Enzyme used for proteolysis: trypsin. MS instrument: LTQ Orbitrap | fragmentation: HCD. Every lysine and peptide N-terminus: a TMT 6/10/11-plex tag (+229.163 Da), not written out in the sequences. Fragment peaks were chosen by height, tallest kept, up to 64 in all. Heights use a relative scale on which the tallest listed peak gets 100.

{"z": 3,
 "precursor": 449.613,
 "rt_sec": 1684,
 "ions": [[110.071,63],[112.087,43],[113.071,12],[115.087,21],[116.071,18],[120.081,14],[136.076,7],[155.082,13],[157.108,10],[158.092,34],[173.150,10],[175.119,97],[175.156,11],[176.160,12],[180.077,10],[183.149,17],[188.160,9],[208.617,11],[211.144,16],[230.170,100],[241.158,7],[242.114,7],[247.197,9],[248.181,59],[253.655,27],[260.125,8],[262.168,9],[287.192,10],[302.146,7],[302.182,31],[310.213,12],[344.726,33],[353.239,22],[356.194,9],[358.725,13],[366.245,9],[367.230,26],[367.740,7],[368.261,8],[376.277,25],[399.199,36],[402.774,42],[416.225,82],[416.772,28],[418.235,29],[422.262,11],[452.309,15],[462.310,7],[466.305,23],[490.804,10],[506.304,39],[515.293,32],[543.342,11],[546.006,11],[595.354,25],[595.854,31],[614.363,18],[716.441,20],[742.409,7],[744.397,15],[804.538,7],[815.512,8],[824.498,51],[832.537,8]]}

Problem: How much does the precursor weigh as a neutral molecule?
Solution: 1345.817 Da, obtained as 3 × (m/z − 1.00728).

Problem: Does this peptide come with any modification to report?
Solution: None.

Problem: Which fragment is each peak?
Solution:
110.071: Imm-H
112.087: Imm-R-17
155.082: int PG
157.108: y1-18
158.092: y1-17
175.119: y1
183.149: int PL-28
208.617: y4^2
211.144: int PL
230.170: cleaved tag
242.114: int PGS
253.655: b2-17^2
262.168: b2^2
302.146: y3-17
302.182: b3-17^2
310.213: int PLV
358.725: b4-17^2
367.230: b1
399.199: y4-17
416.225: y4
416.772: b5^2
466.305: b6^2
490.804: y9^2
506.304: b2-17
515.293: y5
543.342: b8^2
614.363: y6
716.441: b4-17
804.538: a5
815.512: b5-17
824.498: y8
832.537: b5

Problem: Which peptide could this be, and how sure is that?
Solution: HRPLVVPGSR
Posterior probability: 99%

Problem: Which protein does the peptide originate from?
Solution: Protein CBFA2T3 (CBFA2T3, O75081), residues 369 to 378.